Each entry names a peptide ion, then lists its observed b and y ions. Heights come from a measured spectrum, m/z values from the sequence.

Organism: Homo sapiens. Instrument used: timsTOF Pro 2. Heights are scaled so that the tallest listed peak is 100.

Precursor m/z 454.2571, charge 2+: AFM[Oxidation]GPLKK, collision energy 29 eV
#1 275.208 ... 100 y2
#2 366.148 ... 42 b3
#3 485.345 ... 41 y4
#4 542.366 ... 74 y5
#5 689.401 ... 92 y6
#6 761.401 ... 29 b7
#7 836.470 ... 30 y7

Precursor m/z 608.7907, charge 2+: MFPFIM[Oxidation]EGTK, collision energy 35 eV
#1 581.260 ... 27 y5
#2 694.344 ... 56 y6
#3 841.412 ... 100 y7
#4 938.465 ... 53 y8
#5 1085.534 ... 42 y9

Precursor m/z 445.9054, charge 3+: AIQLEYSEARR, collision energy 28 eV
#1 391.201 ... 100 y6^2
#2 402.257 ... 44 y3
#3 455.723 ... 59 y7^2
#4 512.265 ... 91 y8^2
#5 531.300 ... 36 y4
#6 576.294 ... 70 y9^2
#7 618.332 ... 27 y5
#8 632.836 ... 94 y10^2
#9 910.438 ... 14 y7
#10 1023.522 ... 24 y8

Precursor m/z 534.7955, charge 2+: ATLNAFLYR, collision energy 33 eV
#1 338.182 ... 28 y2
#2 451.266 ... 45 y3
#3 471.256 ... 55 b5
#4 598.335 ... 50 y4
#5 669.372 ... 43 y5
#6 783.415 ... 76 y6
#7 896.499 ... 100 y7
#8 997.547 ... 19 y8

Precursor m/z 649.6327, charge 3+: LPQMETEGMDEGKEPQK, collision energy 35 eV
#1 372.224 ... 46 y3
#2 470.243 ... 29 b4
#3 501.267 ... 44 y4
#4 531.250 ... 100 y9^2
#5 559.761 ... 35 y10^2
#6 599.286 ... 47 b5
#7 624.282 ... 62 y11^2
#8 629.362 ... 4 y5
#9 674.806 ... 36 y12^2
#10 686.383 ... 27 y6
#11 739.327 ... 32 y13^2
#12 804.848 ... 42 y14^2
#13 815.426 ... 39 y7
#14 836.863 ... 20 b15^2
#15 868.877 ... 32 y15^2
#16 886.398 ... 46 b8
#17 917.403 ... 39 y16^2
#18 930.453 ... 25 y8
#19 1017.438 ... 22 b9
#20 1118.515 ... 27 y10
#21 1348.605 ... 19 y12
#22 1608.688 ... 31 y14

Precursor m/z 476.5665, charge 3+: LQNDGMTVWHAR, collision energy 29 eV
#1 356.193 ... 42 b3
#2 383.215 ... 48 y3
#3 479.240 ... 58 y8^2
#4 569.294 ... 80 y4
#5 593.775 ... 21 y10^2
#6 668.363 ... 48 y5
#7 769.410 ... 32 y6
#8 957.472 ... 100 y8
#9 1072.499 ... 10 y9

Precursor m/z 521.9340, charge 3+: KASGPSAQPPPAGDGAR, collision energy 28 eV
#1 419.214 ... 100 y9^2
#2 546.263 ... 87 y6
#3 643.316 ... 27 y7
#4 727.373 ... 57 b8
#5 740.369 ... 66 y8
#6 837.421 ... 82 y9

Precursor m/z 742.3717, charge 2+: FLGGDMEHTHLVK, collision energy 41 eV
#1 246.181 ... 68 y2
#2 261.160 ... 67 b2
#3 318.181 ... 12 b3
#4 375.203 ... 100 b4
#5 490.230 ... 68 b5
#6 496.324 ... 72 y4
#7 597.372 ... 65 y5
#8 734.431 ... 94 y6
#9 863.473 ... 41 y7
#10 887.372 ... 67 b8
#11 988.419 ... 79 b9
#12 994.514 ... 48 y8
#13 1109.541 ... 84 y9
#14 1166.562 ... 34 y10
#15 1223.584 ... 72 y11
#16 1238.562 ... 64 b11
#17 1336.668 ... 51 y12
#18 1337.631 ... 44 b12

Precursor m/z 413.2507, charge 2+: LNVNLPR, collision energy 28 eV
#1 228.134 ... 42 b2
#2 272.172 ... 38 y2
#3 327.203 ... 44 b3
#4 385.256 ... 38 y3
#5 499.299 ... 100 y4
#6 554.330 ... 44 b5
#7 598.367 ... 89 y5
#8 712.410 ... 63 y6

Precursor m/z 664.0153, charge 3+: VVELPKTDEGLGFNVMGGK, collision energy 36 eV
#1 392.196 ... 66 y4
#2 441.271 ... 45 b4
#3 491.265 ... 75 y5
#4 605.308 ... 100 y6
#5 726.861 ... 18 y14^2
#6 750.391 ... 48 b14^2
#7 752.376 ... 79 y7
#8 775.388 ... 54 y15^2
#9 809.397 ... 79 y8
#10 865.445 ... 28 b16^2
#11 882.493 ... 40 b8
#12 896.451 ... 62 y17^2
#13 945.985 ... 96 y18^2
#14 1011.536 ... 53 b9
#15 1068.557 ... 51 b10
#16 1223.573 ... 63 y12
#17 1324.620 ... 31 y13
#18 1549.768 ... 18 y15

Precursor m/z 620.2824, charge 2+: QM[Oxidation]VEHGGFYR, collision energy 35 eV
#1 338.182 ... 34 y2
#2 485.251 ... 36 y3
#3 542.272 ... 44 y4
#4 599.294 ... 64 y5
#5 698.293 ... 61 b6
#6 736.353 ... 100 y6
#7 755.314 ... 34 b7
#8 865.395 ... 64 y7
#9 964.464 ... 56 y8
#10 1111.499 ... 64 y9